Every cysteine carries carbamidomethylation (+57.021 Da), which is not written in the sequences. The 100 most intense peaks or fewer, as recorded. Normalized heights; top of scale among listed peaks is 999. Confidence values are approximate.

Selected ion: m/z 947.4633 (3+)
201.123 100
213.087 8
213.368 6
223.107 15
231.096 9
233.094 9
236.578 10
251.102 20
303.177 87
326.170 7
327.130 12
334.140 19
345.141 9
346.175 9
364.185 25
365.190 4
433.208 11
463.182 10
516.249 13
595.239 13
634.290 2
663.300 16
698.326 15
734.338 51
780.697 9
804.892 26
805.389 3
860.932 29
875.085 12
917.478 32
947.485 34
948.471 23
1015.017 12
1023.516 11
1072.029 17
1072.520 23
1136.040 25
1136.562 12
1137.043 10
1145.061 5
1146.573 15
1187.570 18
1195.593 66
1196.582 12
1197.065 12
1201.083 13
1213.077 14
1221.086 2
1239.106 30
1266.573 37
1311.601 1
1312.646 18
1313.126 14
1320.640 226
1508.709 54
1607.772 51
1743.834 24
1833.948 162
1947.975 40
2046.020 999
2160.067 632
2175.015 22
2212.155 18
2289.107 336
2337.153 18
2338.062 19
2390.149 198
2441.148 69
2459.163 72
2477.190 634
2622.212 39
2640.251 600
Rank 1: TVYSTENPDLLVLEFRNDTSAGDGAR
Confidence: very strong, 99%
Formula: C121H190N34O45; Theoretical neutral mass: 2839.3624 Da; Explained intensity: 89%; Bonds covered: 13 of 25; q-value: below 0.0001
Fragment matches:
- b2, 201.123
- internal PD, 213.087
- internal YS-CO, 223.107
- internal TE, 231.096
- internal YS-H2O, 233.094
- internal YS, 251.102
- y3, 303.177
- internal PDL, 326.170
- internal NPD, 327.130
- internal TEN, 345.141
- b3-H2O, 346.175
- b3, 364.185
- b3 13C, 365.190
- b4-H2O, 433.208
- b6-H2O, 663.300
- y8, 734.338
- y16(2+), 860.932
- y17(2+), 917.478
- y19(2+), 1023.516
- y20-NH3(2+), 1072.029
- y21-H2O(2+), 1136.040
- y21(2+), 1145.061
- y22(2+), 1195.593
- y23(2+), 1239.106
- y12, 1266.573
- y24(2+), 1320.640
- y14, 1508.709
- y15, 1607.772
- y17, 1833.948
- y19, 2046.020
- y20, 2160.067
- y21, 2289.107
- y22, 2390.149
- y23-H2O, 2459.163
- y23, 2477.190
- y24-H2O, 2622.212
- y24, 2640.251

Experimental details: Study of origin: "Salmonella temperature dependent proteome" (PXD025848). The sample material stems from Salmonella enterica subsp. enterica serovar Typhimurium str. 14028S. The sample: strain: 14028s (NCTC 12023); genotype: wild type; material: whole cell lysate; treatment: growth temperature 20 °C; medium: LB medium. Protein digestion was performed with trypsin. The mass spectrometer was Q Exactive.